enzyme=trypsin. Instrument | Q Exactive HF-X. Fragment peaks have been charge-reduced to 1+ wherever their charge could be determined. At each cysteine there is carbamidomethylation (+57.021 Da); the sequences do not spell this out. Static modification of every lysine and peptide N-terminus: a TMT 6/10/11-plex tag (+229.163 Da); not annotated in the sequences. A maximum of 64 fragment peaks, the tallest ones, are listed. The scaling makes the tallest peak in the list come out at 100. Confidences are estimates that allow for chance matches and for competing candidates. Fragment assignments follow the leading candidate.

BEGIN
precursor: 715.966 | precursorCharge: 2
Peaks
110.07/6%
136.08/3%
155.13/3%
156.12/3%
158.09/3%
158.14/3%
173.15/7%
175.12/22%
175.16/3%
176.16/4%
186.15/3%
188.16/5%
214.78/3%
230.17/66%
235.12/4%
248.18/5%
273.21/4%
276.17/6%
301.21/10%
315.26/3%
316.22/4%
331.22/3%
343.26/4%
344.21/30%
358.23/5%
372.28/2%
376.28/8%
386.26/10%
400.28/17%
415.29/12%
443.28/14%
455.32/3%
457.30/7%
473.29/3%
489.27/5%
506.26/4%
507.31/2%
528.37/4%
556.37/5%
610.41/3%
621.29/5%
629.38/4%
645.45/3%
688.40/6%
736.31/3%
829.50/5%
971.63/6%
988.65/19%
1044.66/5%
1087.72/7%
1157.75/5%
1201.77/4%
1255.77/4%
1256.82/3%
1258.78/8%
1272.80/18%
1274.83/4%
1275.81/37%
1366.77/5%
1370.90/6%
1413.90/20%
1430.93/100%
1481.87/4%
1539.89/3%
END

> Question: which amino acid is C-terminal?
R = arginine.

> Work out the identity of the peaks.
precursor = 1430.93, tag ion = 230.17, b1 = 344.21, y1 = 175.12, y6 = 988.65, b2 = 443.28, a2 = 415.29, y7 = 1087.72, y6-17 = 971.63, b6 = 1157.75, b5 = 1044.66, a1 = 316.22, y1-17 = 158.09, b7 = 1256.82

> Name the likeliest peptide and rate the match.
NVPFKIVR, probability 95%

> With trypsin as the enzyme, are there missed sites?
1: after K5.

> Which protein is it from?
Stress-70 protein, mitochondrial (HSPA9, P38646), residues 139 to 146.